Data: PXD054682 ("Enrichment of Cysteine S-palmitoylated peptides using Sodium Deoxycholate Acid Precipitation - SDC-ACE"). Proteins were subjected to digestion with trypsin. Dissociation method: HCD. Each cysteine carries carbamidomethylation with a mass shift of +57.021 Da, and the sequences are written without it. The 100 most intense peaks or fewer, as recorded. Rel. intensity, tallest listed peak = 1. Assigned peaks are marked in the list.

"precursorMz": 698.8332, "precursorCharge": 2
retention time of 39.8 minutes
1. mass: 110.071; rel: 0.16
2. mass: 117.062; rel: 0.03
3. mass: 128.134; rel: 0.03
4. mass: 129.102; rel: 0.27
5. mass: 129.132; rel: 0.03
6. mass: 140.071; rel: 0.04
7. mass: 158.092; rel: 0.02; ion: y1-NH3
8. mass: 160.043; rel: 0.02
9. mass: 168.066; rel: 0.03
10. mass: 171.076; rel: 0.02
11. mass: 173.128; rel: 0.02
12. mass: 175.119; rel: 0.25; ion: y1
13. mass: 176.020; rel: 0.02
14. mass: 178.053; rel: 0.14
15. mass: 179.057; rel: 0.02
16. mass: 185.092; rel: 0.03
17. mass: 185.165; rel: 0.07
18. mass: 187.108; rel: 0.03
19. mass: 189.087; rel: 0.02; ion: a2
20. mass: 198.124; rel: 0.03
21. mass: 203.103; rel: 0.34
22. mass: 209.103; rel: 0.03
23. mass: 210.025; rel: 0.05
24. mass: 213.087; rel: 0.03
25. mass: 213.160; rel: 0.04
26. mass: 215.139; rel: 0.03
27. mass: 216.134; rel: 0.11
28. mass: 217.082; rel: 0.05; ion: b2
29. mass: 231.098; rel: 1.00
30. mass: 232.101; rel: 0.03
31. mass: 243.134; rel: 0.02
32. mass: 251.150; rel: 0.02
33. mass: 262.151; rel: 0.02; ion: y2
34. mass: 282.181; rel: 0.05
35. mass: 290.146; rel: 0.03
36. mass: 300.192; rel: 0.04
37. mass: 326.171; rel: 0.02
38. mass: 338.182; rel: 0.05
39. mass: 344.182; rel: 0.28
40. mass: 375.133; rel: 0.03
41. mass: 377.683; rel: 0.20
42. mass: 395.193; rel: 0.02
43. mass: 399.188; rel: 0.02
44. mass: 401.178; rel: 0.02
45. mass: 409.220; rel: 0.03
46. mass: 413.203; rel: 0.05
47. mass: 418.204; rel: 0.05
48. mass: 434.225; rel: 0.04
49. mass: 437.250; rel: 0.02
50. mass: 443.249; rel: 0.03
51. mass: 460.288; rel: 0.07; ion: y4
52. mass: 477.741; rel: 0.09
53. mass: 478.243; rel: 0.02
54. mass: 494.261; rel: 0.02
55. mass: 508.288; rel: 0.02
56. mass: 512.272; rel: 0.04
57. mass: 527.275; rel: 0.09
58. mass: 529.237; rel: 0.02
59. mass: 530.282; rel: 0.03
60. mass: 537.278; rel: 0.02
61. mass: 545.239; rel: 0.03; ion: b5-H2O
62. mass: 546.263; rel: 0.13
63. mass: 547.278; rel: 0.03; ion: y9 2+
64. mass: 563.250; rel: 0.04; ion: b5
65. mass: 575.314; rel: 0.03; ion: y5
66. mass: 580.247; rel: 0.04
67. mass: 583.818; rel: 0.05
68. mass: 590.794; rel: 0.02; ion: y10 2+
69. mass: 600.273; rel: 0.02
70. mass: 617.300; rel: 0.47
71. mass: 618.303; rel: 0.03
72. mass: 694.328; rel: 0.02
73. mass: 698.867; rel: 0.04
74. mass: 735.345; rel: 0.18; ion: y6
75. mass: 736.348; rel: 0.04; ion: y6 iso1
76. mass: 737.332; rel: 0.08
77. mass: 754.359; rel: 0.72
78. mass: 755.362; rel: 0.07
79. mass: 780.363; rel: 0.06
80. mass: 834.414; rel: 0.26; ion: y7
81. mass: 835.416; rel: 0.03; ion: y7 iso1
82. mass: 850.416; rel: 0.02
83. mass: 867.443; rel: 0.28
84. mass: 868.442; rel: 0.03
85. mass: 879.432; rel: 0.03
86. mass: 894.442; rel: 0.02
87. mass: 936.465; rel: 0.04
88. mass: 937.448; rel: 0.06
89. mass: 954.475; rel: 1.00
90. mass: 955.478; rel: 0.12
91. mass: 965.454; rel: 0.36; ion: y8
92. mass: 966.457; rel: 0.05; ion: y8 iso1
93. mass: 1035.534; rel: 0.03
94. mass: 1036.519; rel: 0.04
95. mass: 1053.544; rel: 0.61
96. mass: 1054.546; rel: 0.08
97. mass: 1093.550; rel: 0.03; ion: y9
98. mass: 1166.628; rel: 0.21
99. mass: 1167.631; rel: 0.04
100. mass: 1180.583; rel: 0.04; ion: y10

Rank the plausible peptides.
TDSKMVCDVVSR
Reliability: 99%
Next best: none found
Further peaks fit a co-eluting peptide: TEIVSLHAQQDR, charge 2, m/z 698.86; its peaks: 231.098: b2, 290.146: y2, 344.182: b3, 418.204: y3, 443.249: b4, 530.282: b5, 546.263: y4, 617.300: y5, 754.359: y6, 867.443: y7, 954.475: y8, 1053.544: y9, 1166.628: y10